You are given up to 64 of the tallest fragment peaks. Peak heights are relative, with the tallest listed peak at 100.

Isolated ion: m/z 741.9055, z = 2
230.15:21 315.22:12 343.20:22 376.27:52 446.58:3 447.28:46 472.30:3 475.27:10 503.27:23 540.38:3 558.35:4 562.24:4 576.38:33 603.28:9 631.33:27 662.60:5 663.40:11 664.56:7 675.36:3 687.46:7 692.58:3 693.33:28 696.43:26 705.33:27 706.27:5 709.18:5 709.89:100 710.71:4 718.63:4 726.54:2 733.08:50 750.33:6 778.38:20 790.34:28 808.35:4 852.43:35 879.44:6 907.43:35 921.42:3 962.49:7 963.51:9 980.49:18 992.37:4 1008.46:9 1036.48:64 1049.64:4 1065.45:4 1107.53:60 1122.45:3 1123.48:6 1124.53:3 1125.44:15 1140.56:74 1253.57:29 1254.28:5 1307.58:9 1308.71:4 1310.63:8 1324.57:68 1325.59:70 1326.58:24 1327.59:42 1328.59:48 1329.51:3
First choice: [TMT6plex]-LC[Carbamidomethyl]QFEEAK[TMT6plex]
How sure: confident, 99%
Modified residues: a TMT 6/10/11-plex tag on the N-terminus, carbamidomethylation on C2 and a TMT 6/10/11-plex tag on K8; Elemental formula: C60[13C]8H109N13[15N]2O19S; Error: +0.7 ppm; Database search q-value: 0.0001; Neutral mass: 1481.796 Da
Peak assignments:
230.15 21 ?
315.22 12 a1
343.20 22 b1
376.27 52 y1
446.58 3 ?
447.28 46 y2
472.30 3 ?
475.27 10 a2
503.27 23 b2
540.38 3 ?
558.35 4 y3-H2O
562.24 4 ?
576.38 33 y3
603.28 9 a3
631.33 27 b3
662.60 5 ?
663.40 11 ?
664.56 7 ?
675.36 3 ?
687.46 7 y4-H2O
692.58 3 ?
693.33 28 ?
696.43 26 ?
705.33 27 y4
706.27 5 y4 isotope
709.18 5 ?
709.89 100 ?
710.71 4 ?
718.63 4 ?
726.54 2 ?
733.08 50 precursor-H2O++
750.33 6 a4
778.38 20 b4
790.34 28 ?
808.35 4 ?
852.43 35 y5
879.44 6 a5
907.43 35 b5
921.42 3 ?
962.49 7 y6-H2O
963.51 9 y6-NH3
980.49 18 y6
992.37 4 ?
1008.46 9 a6
1036.48 64 b6
1049.64 4 ?
1065.45 4 ?
1107.53 60 b7
1122.45 3 y7-H2O
1123.48 6 y7-NH3
1124.53 3 y7-NH3 isotope
1125.44 15 ?
1140.56 74 y7
1253.57 29 ?
1254.28 5 ?
1307.58 9 ?
1308.71 4 ?
1310.63 8 ?
1324.57 68 ?
1325.59 70 ?
1326.58 24 ?
1327.59 42 ?
1328.59 48 ?
1329.51 3 ?

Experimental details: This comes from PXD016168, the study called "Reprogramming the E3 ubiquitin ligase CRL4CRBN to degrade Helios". The analysed material came from Homo sapiens. Conditions of this sample: run type: fraction series; strain: Jurkat; material: cells; health: T-cell acute lymphoblastic leukemia cell line; time: 4 hours; tmt channels: vehicle (DMSO) x3, ALV1 1 µM, ALV2 1 µM; fraction: 6. Cleaved with trypsin. Instrument: Orbitrap Fusion Lumos; fragmentation: CID. Fragment tolerance: 0.5 m/z.